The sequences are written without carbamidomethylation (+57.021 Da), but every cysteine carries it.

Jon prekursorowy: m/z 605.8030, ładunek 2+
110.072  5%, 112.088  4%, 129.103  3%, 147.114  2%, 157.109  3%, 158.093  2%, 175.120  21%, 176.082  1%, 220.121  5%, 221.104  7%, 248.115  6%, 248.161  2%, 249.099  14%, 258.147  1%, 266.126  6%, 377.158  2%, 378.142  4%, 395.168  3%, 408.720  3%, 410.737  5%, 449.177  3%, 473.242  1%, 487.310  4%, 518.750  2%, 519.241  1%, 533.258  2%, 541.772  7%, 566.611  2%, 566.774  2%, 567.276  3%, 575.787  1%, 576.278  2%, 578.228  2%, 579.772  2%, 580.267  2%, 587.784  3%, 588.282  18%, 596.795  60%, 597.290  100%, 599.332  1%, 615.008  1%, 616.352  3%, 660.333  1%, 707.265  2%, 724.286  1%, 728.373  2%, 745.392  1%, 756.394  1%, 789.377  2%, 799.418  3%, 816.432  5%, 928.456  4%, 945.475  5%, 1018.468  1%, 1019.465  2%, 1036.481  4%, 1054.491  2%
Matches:
- QHEAEEGVRR (very high, 99%)
PTMs: none
Elemental formula: C48H79N19O18
Theoretical neutral mass: 1209.5850 Da
Share of listed intensity explained: 80%
Cleavages seen: 7 of 9
Protein's organism: Homo sapiens
Assigned peaks: 175.12 y1, 487.31 y4, 616.35 y5, 745.39 y6, 816.43 y7, 408.72 y7²⁺, 945.48 y8, 473.24 y8²⁺, 541.77 y9²⁺, 266.13 b2, 395.17 b3, 724.29 b6, 1036.48 b9, 518.75 b9²⁺, 157.11 y1-H2O, 158.09 y1-NH3, 599.33 y5-NH3, 728.37 y6-NH3, 928.46 y8-NH3, 533.26 y9-NH3²⁺, 248.12 b2-H2O, 249.10 b2-NH3, 377.16 b3-H2O, 378.14 b3-NH3, 449.18 b4-NH3, 578.23 b5-NH3, 707.27 b6-NH3, 1018.47 b9-H2O, 1019.47 b9-NH3, 596.80 precursor-H2O²⁺, 597.29 precursor-NH3²⁺, 110.07 imm(H), 112.09 imm(R-NH3)

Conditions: Sampled organism(s): Homo sapiens. Conditions of this sample: material: cell line; clinical group: cervical cancer; strain: ME180C13. The protease here was trypsin. Fragmentation was carried out by HCD.